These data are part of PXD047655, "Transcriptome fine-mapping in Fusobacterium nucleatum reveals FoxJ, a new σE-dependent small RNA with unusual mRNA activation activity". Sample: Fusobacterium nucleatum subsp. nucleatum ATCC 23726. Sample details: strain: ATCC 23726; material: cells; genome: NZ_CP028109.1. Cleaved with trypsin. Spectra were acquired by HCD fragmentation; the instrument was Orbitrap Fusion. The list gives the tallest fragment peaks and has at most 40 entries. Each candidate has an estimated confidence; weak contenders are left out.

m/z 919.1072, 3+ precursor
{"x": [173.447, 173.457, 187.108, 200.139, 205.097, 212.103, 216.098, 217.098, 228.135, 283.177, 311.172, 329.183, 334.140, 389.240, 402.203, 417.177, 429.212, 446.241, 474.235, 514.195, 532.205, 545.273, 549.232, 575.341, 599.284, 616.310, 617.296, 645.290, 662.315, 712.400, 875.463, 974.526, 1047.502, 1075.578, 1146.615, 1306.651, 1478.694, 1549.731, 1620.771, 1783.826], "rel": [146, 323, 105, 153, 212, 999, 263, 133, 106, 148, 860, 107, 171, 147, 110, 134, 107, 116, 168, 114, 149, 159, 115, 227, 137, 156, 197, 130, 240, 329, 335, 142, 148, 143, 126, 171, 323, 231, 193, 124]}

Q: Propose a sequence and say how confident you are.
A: FGETNIPNVYAAGDC[+57.0215]ATVYHSVLEK
Chance of being right: 99%

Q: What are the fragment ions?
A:
389.240 y3
575.341 y5
712.400 y6
875.463 y7
974.526 y8
1075.578 y9
1146.615 y10
1306.651 y11
1478.694 y13
1549.731 y14
1620.771 y15
1783.826 y16
1047.502 y19^2+
205.097 b2
334.140 b3
549.232 b5
662.315 b6
417.177 b4-H2O
532.205 b5-NH3
645.290 b6-NH3
187.108 int(SV)
200.139 int(NI-CO)
212.103 int(PN)
216.098 int(TN)
228.135 int(NI)
311.172 int(PNV)
329.183 int(TNI)
474.235 int(PNVY)
545.273 int(PNVYA)
616.310 int(PNVYAA)

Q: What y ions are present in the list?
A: y3, y5, y6, y7, y8, y9, y10, y11, y13, y14, y15, y16 and y19.

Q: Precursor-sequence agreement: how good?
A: Taking 919.1059 as the calculated m/z, the error equals +1.4 ppm.

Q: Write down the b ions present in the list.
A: b2, b3, b5 and b6.